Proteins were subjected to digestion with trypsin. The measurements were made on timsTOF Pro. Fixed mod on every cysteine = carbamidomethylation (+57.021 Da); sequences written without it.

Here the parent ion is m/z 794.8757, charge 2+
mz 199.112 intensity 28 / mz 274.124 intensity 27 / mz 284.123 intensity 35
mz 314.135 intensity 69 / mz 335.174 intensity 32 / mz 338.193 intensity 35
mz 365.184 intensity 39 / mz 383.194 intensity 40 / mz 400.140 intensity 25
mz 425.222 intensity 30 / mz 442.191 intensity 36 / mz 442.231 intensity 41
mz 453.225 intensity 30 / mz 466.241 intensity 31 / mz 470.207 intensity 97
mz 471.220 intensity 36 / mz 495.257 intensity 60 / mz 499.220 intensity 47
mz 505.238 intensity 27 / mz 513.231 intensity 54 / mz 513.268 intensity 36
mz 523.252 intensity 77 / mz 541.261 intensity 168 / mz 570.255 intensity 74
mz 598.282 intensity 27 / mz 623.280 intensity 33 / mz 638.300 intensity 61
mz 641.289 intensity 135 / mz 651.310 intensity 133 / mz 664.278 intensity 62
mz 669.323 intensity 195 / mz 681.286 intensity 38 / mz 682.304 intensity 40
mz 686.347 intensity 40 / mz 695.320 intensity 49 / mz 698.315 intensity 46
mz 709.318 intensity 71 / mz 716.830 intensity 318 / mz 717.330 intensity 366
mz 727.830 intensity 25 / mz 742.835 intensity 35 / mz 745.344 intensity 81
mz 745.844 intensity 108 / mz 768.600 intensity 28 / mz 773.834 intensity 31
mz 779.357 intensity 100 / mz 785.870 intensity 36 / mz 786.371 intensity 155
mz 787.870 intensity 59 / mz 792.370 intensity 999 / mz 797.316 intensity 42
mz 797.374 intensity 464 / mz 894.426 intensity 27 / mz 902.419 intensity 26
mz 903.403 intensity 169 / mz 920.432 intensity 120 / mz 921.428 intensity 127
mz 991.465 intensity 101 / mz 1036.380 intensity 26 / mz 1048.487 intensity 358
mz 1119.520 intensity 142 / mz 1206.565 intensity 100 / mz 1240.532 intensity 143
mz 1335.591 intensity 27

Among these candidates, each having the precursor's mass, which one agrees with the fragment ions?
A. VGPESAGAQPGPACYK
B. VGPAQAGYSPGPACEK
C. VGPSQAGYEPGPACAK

Answer A: VGPESAGAQPGPACYK.

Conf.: confident, 99%
What each peak is: {"y3+": 470.21, "y5+": 638.30, "y6+": 695.32, "y7+": 792.37, "y8+": 920.43, "y9+": 991.47, "y11+": 1119.52, "y12+": 1206.57, "y13+": 1335.59, "y14++": 716.83, "y15++": 745.34, "b4+": 383.19, "b6+": 541.26, "b7+": 598.28, "b8+": 669.32, "b9+": 797.37, "b10+": 894.43, "b12+": 1048.49, "y8-NH3+": 903.40, "b4-H2O+": 365.18, "b6-H2O+": 523.25, "b8-H2O+": 651.31, "b9-H2O+": 779.36, "a6+": 513.27, "precursor-H2O++": 785.87, "precursor-NH3++": 786.37, "GPE internal": 284.12, "PES internal": 314.14, "PESAG internal": 442.19, "PESAGA internal": 513.23, "y14++ isotope": 717.33, "y15++ isotope": 745.84, "y8+ isotope": 921.43}